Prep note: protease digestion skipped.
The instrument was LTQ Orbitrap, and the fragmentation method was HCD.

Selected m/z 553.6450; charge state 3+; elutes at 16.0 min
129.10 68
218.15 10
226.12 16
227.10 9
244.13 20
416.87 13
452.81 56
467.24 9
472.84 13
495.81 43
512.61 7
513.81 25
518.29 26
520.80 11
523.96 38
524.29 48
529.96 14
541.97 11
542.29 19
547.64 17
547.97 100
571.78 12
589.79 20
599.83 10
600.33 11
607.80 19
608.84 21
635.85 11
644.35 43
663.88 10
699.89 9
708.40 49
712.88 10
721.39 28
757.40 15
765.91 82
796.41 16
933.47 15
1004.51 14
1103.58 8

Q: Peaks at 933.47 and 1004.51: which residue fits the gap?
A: Difference 71.04, in line with alanine (A) (residue mass 71.04).

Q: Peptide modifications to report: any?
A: No.

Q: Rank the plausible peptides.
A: KDKAIVAHNRHGNKA
ID confidence: 99%
Other possibilities: n/a

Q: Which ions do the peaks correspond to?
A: 218.15 (y2), 226.12 (b2-H2O), 227.10 (b2-NH3), 244.13 (b2), 467.24 (y8++), 547.64 (prec-H2O+++), 547.97 (prec-NH3+++), 600.33 (y11-NH3++), 608.84 (y11++), 635.85 (y12-NH3++), 644.35 (y12++), 699.89 (y13-NH3++), 708.40 (y13++), 712.88 (b13-NH3++), 721.39 (b13++), 757.40 (y14-NH3++), 765.91 (y14++), 796.41 (y7), 933.47 (y8), 1004.51 (y9), 1103.58 (y10)